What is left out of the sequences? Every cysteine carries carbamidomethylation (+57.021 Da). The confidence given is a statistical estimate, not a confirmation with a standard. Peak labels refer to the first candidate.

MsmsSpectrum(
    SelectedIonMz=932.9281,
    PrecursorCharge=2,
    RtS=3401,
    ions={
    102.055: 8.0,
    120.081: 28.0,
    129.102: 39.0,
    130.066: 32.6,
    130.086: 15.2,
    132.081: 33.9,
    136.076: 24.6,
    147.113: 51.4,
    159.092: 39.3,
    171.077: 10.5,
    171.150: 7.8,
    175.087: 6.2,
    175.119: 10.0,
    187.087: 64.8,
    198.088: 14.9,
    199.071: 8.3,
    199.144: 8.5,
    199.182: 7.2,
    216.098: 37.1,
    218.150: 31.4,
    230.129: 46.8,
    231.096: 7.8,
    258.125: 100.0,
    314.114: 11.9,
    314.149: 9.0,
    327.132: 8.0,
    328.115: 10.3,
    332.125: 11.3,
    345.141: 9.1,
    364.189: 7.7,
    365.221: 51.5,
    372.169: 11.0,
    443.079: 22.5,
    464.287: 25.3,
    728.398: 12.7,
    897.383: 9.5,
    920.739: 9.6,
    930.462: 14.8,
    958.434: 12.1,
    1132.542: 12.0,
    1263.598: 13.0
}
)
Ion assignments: y1 (147.113) | y2 (218.150) | y3 (365.221) | y4 (464.287) | y6 (728.398) | y8 (930.462) | y10 (1132.542) | y11 (1263.598) | b2 (258.125) | b3 (372.169) | y1-H2O (129.102) | y1-NH3 (130.086) | a2 (230.129) | int(NT-H2O) (198.088) | int(NT) (216.098) | int(NTE-H2O) (327.132) | int(NTE) (345.141) | int(TYV) (364.189) | immonium E (102.055) | immonium F (120.081) | immonium Y (136.076) | immonium W (159.092)
Peptide call: AWNTEMTTSDTYVFAK
Conf.: secure, 99%
Formula: C83H121N19O28S; Theoretical neutral mass: 1863.8349 Da; Error: +3.6 ppm; Bond coverage: 10 of 15; Protein: Sugar ABC transporter substrate-binding protein (FUT82_05780, A0AAE6M7A2); Protein positions: 368-383; Measured neutral mass: 1863.842 Da

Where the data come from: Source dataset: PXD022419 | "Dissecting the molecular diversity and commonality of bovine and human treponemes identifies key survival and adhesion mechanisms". Sample conditions: material: cell pellet. Enzyme used for proteolysis: trypsin. For these measurements the instrument was Q Exactive.